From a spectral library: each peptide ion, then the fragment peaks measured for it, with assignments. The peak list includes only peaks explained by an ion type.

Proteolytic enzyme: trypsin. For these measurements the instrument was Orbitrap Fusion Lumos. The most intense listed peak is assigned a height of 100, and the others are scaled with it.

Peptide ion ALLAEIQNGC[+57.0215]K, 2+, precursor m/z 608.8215
919.428 → 100 [y8] | 157.133 → 79 [a2] | 185.128 → 77 [b2] | 848.391 → 68 [y7] | 1032.511 → 49 [y9] | 719.349 → 48 [y6] | 478.207 → 30 [y4] | 298.212 → 28 [b3]
606.265 → 26 [y5] | 589.239 → 25 [y5-NH3] | 364.164 → 17 [y3] | 314.170 → 14 [LAE internal] | 902.407 → 10 [y8-NH3] | 830.381 → 8 [y7-H2O] | 307.144 → 7 [y2] | 147.113 → 7 [y1]
461.184 → 7 [y4-NH3] | 1014.492 → 7 [y9-H2O] | 201.087 → 6 [AE internal] | 129.102 → 5 [y1-H2O] | 831.373 → 5 [y7-NH3] | 369.249 → 5 [b4] | 199.179 → 4 [LL-CO internal] | 242.149 → 4 [IQ internal]
101.071 → 4 [imm(Q)] | 498.293 → 3 [b5] | 901.419 → 3 [y8-H2O] | 702.317 → 3 [y6-NH3] | 480.280 → 3 [b5-H2O] | 332.101 → 3 [NGC[+57.0215] internal] | 130.086 → 3 [y1-NH3] | 427.252 → 3 [LLAE internal]
227.175 → 3 [LL internal]
Match probability: 0.99

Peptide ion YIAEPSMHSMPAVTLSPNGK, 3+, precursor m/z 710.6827
249.159 → 100 [a2] | 136.075 → 87 [imm(Y)] | 415.228 → 47 [y4] | 983.551 → 44 [y10] | 277.154 → 29 [b2] | 1653.797 → 28 [y16] | 502.261 → 26 [y5] | 716.393 → 21 [y7]
1201.613 → 11 [y12] | 110.071 → 11 [imm(H)] | 1114.590 → 11 [y11] | 1853.898 → 10 [y18] | 398.204 → 10 [y4-NH3] | 348.189 → 10 [b3] | 1635.805 → 10 [y16-H2O] | 129.102 → 9 [y1-H2O]
147.112 → 9 [y1] | 540.221 → 8 [PSMHS internal] | 204.134 → 8 [y2] | 615.344 → 7 [y6] | 169.097 → 6 [PA internal] | 318.178 → 6 [y3] | 201.086 → 6 [AE internal] | 104.052 → 6 [imm(M)]
485.236 → 6 [y5-NH3] | 453.191 → 5 [PSMH internal] | 815.464 → 5 [y8] | 1338.691 → 5 [y13] | 167.082 → 5 [PS-H2O internal] | 669.842 → 4 [y13++] | 212.102 → 4 [PN internal] | 185.091 → 4 [PS internal]
Match probability: 0.99

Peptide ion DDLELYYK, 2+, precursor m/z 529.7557
310.175 → 100 [y2] | 715.365 → 89 [y5] | 201.123 → 77 [DL-CO internal] | 136.075 → 74 [imm(Y)] | 586.323 → 72 [y4] | 473.242 → 60 [y3] | 231.061 → 57 [b2] | 828.447 → 57 [y6]
203.066 → 56 [a2] | 243.133 → 45 [LE internal] | 147.113 → 44 [y1] | 129.102 → 33 [y1-H2O] | 697.354 → 27 [y5-H2O] | 356.216 → 23 [LEL internal] | 406.196 → 22 [ELY internal] | 215.139 → 19 [LE-CO internal]
344.144 → 19 [b3] | 130.086 → 17 [y1-NH3] | 229.120 → 17 [DL internal] | 277.154 → 16 [LY internal] | 249.159 → 12 [LY-CO internal] | 292.163 → 10 [y2-H2O]
Match probability: 0.99

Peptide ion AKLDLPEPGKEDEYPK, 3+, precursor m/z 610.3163
1062.506 → 100 [y9] | 129.102 → 68 [y1-H2O] | 1288.604 → 26 [y11] | 244.165 → 25 [y2] | 1629.804 → 21 [y14] | 1401.688 → 17 [y12] | 227.102 → 13 [PE internal] | 200.139 → 13 [b2]
541.334 → 11 [b5] | 965.459 → 8 [y8] | 767.429 → 7 [b7] | 147.113 → 6 [y1] | 780.345 → 6 [y6] | 199.107 → 6 [PE-CO internal] | 536.271 → 6 [y4] | 229.118 → 5 [LD internal]
1516.712 → 5 [y13] | 428.248 → 5 [b4] | 586.969 → 5 [y15+++ 13C] | 295.212 → 5 [b3-H2O] | 201.123 → 4 [LD-CO internal] | 226.155 → 4 [y2-H2O] | 283.176 → 4 [PGK internal] | 313.224 → 4 [b3]
136.076 → 4 [imm(Y)] | 183.112 → 3 [b2-NH3] | 586.640 → 3 [y15+++] | 527.242 → 3 [PGKED internal] | 407.228 → 3 [y3] | 651.295 → 3 [y5] | 908.425 → 3 [y7] | 455.216 → 2 [DLPE internal]
130.086 → 2 [y1-NH3] | 340.187 → 2 [LPE internal] | 454.726 → 2 [y7++] | 692.342 → 2 [y12-H2O++]
Match probability: 0.99

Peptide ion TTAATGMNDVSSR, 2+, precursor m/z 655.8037
966.429 → 100 [y9] | 865.382 → 96 [y8] | 1108.502 → 60 [y11] | 1037.465 → 57 [y10] | 256.128 → 50 [b3-H2O] | 185.092 → 47 [b2-H2O] | 677.321 → 32 [y6] | 448.251 → 28 [y4]
808.357 → 27 [y7] | 175.106 → 22 [a2] | 203.103 → 21 [b2] | 349.184 → 14 [y3] | 274.139 → 13 [b3] | 1090.491 → 13 [y11-H2O] | 1019.454 → 10 [y10-H2O] | 563.280 → 9 [y5]
173.092 → 9 [TA internal] | 244.131 → 7 [TAA internal] | 327.164 → 7 [b4-H2O] | 301.150 → 6 [AATG internal] | 345.177 → 6 [b4] | 474.712 → 5 [y9-H2O++] | 226.119 → 5 [TAA-H2O internal] | 949.413 → 5 [y9-NH3]
143.081 → 4 [AA internal] | 948.417 → 4 [y9-H2O] | 145.097 → 4 [TA-CO internal] | 159.076 → 4 [TG internal] | 115.086 → 4 [AA-CO internal] | 848.357 → 4 [y8-NH3] | 339.167 → 4 [y6++] | 317.180 → 3 [a4]
262.150 → 3 [y2] | 428.214 → 3 [b5-H2O]
Match probability: 0.99